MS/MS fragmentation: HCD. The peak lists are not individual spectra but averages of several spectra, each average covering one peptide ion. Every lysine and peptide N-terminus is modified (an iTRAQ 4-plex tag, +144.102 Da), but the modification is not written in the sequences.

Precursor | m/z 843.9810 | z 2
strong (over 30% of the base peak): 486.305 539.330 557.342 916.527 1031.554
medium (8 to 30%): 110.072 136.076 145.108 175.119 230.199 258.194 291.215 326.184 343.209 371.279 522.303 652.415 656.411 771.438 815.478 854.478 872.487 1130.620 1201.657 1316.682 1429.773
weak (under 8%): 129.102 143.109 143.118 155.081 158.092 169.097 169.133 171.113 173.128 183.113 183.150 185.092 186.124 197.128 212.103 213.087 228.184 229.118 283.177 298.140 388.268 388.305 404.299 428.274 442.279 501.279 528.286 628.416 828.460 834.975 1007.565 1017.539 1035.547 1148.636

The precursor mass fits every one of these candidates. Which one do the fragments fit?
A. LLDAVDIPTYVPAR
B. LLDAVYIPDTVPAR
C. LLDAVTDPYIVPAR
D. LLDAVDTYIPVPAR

Result: D, LLDAVDTYIPVPAR.

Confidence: firm
Identified fragments: imm Y (136.08); int AV-CO (143.12); intact tag (145.11); y(1)-NH3+ (158.09); int PA (169.10); int PV-CO (169.13); int AV (171.11); y(1)+ (175.12); int PV (197.13); int LD (229.12); a(1)+ (230.20); b(1)+ (258.19); y(3)-NH3+ (326.18); y(3)+ (343.21); b(2)+ (371.28); y(4)+ (442.28); b(3)+ (486.31); y(5)-NH3+ (522.30); y(5)+ (539.33); b(4)+ (557.34); a(5)+ (628.42); y(6)+ (652.42); b(5)+ (656.41); b(6)+ (771.44); y(7)+ (815.48); precursor-H2O++ (834.98); b(7)-H2O+ (854.48); b(7)+ (872.49); y(8)+ (916.53); a(8)+ (1007.57); b(8)-H2O+ (1017.54); y(9)+ (1031.55); b(8)+ (1035.55); y(10)+ (1130.62); b(9)+ (1148.64); y(11)+ (1201.66); y(12)+ (1316.68); y(13)+ (1429.77)